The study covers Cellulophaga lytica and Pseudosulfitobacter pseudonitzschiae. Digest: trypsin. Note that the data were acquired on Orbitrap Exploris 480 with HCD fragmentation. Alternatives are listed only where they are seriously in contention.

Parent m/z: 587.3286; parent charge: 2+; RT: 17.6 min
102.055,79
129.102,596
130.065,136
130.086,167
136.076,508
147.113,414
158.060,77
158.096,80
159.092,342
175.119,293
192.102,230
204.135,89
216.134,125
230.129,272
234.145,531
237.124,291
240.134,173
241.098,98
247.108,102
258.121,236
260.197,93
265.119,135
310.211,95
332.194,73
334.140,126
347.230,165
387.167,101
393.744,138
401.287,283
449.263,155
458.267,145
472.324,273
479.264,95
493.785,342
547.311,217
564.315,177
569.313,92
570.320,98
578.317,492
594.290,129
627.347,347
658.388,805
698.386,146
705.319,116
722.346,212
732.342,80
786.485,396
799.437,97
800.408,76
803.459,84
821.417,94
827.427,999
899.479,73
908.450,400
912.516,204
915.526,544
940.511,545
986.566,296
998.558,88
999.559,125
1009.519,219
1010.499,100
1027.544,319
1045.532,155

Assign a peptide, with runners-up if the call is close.
1) LREIDAELSK: 99%

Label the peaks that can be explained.
147.113 y1; 234.145 y2; 347.230 y3; 547.311 y5; 627.347 b5; 698.386 b6; 827.427 b7; 940.511 b8; 1027.544 b9; 129.102 y1-H2O; 130.086 y1-NH3; 216.134 y2-H2O; 799.437 a7; 912.516 a8; 578.317 p-H2O²⁺; 102.055 immonium E
Apparently also in the isolation window: YTSVQDFQGK, 2+, precursor 586.78. Ions: 204.135 y2; 265.119 b2; 332.194 y3; 479.264 y4; 594.290 y5; 722.346 y6; 821.417 y7; 908.450 y8